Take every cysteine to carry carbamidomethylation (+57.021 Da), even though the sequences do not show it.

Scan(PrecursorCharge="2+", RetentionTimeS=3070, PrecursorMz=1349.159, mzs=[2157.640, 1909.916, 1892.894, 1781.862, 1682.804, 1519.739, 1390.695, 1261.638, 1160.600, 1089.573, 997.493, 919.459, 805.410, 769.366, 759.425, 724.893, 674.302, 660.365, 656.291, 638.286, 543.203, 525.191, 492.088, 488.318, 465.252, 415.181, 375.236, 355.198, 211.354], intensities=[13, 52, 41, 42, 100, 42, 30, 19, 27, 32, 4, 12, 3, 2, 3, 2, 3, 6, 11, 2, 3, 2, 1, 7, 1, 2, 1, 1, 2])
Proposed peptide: LEGDSATIQVYEETAGLCVGDIVTR as its M+1 isotope 99%
Mods: only the fixed ones; Formula: C114H186N30O43S; Cleavages seen: 15 of 24; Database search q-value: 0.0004; Protein: H(+)-transporting two-sector ATPase (PPAR00522_LOCUS7494, A0A6U0VAK8); Residues: 48-72; Order not shown by the fragments: L1-D4, S5-T7, G16-L17, G20-D21, V23-R25
Fragment assignments: 375.236 = y3 | 415.181 = b4 | 488.318 = y4 | 656.291 = b7-H2O | 660.365 = y6 | 674.302 = b7 | 759.425 = y7 | 769.366 = b8-H2O | 919.459 = y8 | 997.493 = b10-NH3 | 1089.573 = y10 | 1160.600 = y11 | 1261.638 = y12 | 1390.695 = y13 | 1519.739 = y14 | 1682.804 = y15 | 1781.862 = y16 | 1892.894 = y17-NH3 | 1909.916 = y17

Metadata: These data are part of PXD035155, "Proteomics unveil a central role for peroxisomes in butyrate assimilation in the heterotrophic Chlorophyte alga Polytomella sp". Organism(s): Polytomella sp. SAG 198.80. Recorded for this sample: strain: SAG 198.80; material: cells; medium: HBP medium with butyrate (1 gC/L); time: exponential growth phase. Digestion protease: trypsin. Instrument | Q Exactive HF.